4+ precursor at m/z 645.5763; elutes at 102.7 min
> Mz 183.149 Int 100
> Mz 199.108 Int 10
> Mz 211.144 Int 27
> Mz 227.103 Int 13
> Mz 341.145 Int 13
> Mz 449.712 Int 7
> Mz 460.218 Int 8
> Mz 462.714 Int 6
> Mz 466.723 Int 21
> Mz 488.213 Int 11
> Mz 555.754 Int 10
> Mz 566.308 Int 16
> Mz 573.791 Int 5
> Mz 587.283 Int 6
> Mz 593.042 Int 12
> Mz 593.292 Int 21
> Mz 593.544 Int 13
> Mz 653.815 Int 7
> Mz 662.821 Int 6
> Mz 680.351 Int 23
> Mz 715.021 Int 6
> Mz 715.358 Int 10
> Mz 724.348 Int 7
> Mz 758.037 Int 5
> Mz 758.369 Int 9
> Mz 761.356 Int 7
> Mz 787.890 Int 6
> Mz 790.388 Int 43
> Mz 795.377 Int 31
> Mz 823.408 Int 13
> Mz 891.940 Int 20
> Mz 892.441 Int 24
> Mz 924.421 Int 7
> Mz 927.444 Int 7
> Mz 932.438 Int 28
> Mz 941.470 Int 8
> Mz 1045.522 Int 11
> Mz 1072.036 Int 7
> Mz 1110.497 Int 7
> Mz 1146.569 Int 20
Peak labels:
566.308  y4
680.351  y5 +N
795.377  y6 +D
932.438  y7 +H
466.723  y7++
1045.522  y8 +L
1146.569  y9 +T
573.791  y9++
787.890  y12++ +EWI
823.408  y13++ +A
891.940  y14++ +H
941.470  y15++ +V
1072.036  y17++ +NF
715.021  y17+++
758.037  y18+++ +E
790.388  y19+++ +P
593.042  y19++++
211.144  b2 +PL
183.149  a2
199.108  int PE-CO
227.103  int PE
341.145  int PEN
488.213  int PENF
587.283  int PENFV
593.292  y19++++ M+1
593.544  y19++++ M+2
715.358  y17+++ M+1
758.369  y18+++ M+1
892.441  y14++ M+1
Match: PLPENFVHAEWITLHDNPFFR - 0.99
Elemental formula: C123H171N31O31
Calculated mass: 2578.2757 Da
Mass error: +0.1 ppm
Intensity explained: 87%
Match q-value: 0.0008
From protein: Aminopyrimidine aminohydrolase (Pden_3673, A1B896)
Protein's organism: Paracoccus denitrificans
Neutral mass: 2578.276 Da
Order not shown by the fragments: P1-L2, N5-F6, E10-I12, P18-R21

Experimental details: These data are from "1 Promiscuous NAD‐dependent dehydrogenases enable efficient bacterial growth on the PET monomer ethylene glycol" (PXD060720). Material from Paracoccus denitrificans SD1 was analysed. Experimental condition: material: cells. The protease used was trypsin. The instrument in this experiment was Orbitrap Exploris 480; ions were fragmented by HCD.